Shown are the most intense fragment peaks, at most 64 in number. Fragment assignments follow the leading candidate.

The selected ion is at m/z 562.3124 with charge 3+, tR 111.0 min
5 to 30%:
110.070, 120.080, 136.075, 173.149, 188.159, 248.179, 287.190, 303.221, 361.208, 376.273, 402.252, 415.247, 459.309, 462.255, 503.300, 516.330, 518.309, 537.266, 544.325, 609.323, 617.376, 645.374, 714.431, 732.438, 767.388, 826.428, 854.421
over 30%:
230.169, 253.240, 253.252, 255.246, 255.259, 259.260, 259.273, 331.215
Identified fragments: 230.169 whole tag, 826.428 a6+, 767.388 b5+, 854.421 b6+, 617.376 y4-H2O+, 462.255 b2+, 120.080 immonium F, 609.323 b3+, 516.330 y3-H2O+, 714.431 y5-H2O+, 376.273 y1+, 459.309 y2-H2O+, 732.438 y5+, 361.208 b1+
Best match: (tmt)-MTFTGSVPTGTK(tmt) (confident)
Modified residues: a TMT 6/10/11-plex tag on the N-terminus and a TMT 6/10/11-plex tag on K12 | Molecular formula: C69[13C]8H127N15[15N]2O22S | Calculated mass: 1683.9271 Da | Precursor error: -7.0 ppm | Share of listed intensity explained: 34% | Bonds covered: 7 of 11 | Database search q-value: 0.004 | Measured neutral mass: 1683.915 Da

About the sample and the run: The material is from Mytilus galloprovincialis. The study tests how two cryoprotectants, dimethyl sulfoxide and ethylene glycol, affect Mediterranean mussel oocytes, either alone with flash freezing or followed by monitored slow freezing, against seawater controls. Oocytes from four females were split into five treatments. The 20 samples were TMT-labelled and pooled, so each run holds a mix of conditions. The proteins underwent trypsin digestion. Instrument | LTQ Orbitrap Elite.